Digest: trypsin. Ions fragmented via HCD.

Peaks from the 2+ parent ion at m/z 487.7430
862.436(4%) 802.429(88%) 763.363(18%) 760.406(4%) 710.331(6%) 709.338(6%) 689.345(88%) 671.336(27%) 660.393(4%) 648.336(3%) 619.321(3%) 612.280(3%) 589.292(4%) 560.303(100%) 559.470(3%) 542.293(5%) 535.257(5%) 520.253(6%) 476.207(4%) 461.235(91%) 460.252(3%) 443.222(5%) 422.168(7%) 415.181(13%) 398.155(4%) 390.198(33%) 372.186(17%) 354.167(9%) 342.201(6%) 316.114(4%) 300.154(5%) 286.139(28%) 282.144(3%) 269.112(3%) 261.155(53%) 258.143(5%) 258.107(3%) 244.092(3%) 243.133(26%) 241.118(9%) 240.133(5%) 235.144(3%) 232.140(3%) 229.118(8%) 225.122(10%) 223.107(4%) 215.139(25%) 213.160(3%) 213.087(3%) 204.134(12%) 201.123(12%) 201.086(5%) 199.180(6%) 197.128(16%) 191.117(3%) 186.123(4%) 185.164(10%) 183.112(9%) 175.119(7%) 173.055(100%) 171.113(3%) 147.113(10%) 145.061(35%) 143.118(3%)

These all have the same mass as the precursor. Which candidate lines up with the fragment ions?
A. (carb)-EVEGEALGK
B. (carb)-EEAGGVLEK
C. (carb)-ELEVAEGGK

C fits best.

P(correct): 99%
Interpreted peaks: 147.11 y(1), 204.13 y(2), 261.16 y(3), 390.20 y(4), 461.24 y(5), 560.30 y(6), 689.35 y(7), 802.43 y(8), 173.06 b(1), 286.14 b(2), 415.18 b(3), 186.12 y(2)-H2O, 372.19 y(4)-H2O, 443.22 y(5)-H2O, 542.29 y(6)-H2O, 671.34 y(7)-H2O, 145.06 a(1), 258.14 a(2), 143.12 VA-CO internal, 171.11 VA internal, 201.09 AE internal, 201.12 EV-CO internal, 215.14 LE-CO internal, 225.12 LE-H2O internal, 229.12 EV internal, 243.13 LE internal, 244.09 EGG internal, 258.11 AEG internal, 282.14 EVA-H2O internal, 300.15 EVA internal, 342.20 LEV internal